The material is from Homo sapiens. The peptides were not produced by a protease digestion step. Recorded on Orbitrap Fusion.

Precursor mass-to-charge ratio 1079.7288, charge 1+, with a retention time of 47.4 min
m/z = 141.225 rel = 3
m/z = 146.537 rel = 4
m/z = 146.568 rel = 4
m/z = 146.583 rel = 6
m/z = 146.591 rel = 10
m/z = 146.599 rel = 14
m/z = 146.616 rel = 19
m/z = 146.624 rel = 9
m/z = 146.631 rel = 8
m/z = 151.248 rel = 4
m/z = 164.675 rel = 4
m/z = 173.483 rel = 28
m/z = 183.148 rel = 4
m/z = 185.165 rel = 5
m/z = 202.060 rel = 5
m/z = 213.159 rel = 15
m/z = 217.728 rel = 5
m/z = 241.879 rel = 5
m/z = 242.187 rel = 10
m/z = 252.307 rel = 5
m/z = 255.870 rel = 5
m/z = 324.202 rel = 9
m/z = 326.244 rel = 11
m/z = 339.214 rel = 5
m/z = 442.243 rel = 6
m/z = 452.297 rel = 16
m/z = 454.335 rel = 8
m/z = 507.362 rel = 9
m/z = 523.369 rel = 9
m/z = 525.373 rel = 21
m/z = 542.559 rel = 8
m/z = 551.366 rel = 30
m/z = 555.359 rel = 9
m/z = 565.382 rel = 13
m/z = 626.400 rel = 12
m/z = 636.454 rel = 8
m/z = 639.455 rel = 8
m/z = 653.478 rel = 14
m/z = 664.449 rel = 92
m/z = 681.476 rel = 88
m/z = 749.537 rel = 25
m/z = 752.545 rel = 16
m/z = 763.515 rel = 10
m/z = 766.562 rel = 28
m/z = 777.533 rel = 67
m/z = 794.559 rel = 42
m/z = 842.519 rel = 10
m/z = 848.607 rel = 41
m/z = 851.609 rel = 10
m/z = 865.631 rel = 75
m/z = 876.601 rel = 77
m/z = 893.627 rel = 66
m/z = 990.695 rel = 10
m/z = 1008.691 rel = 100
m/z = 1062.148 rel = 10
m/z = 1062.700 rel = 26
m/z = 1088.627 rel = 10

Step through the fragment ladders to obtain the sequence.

The precursor is at m/z 1079.7288, its charge is 1+, and its neutral mass is 1078.722 Da.

The b ladder begins at 1.007 (a proton) and is read from the N-terminus:
b2 213.159: +212.152 = tentatively L/I + V, order unknown
b3 326.244: +113.085 = L/I
b4 454.335: +128.091 = K
b5 525.373: +71.038 = A
b6 681.476: +156.103 = R
b7 794.559: +113.083 = L/I
b8 893.627: +99.068 = V
Final b -> MH+ less water: 168.09 = tentatively A + P, order unknown

What the steps support is {212.152}LKARLV{168.09}; they leave the rest open. L = Leu or Ile.

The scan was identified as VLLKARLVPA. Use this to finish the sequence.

Gap 212.152 -> VL (212.152)
Gap 168.09 -> PA (168.090)
Calculated mass 1078.723 Da; observed 1078.722 Da.

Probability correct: 99%
Assigned peaks: 185.165: a2 | 213.159: b2 | 242.187: internal LK | 326.244: b3 | 454.335: b4 | 507.362: b5-H2O | 525.373: b5 | 555.359: y5 | 626.400: y6 | 653.478: a6 | 664.449: b6-NH3 | 681.476: b6 | 766.562: a7 | 777.533: b7-NH3 | 794.559: b7 | 865.631: a8 | 876.601: b8-NH3 | 893.627: b8 | 1062.700: parent-NH3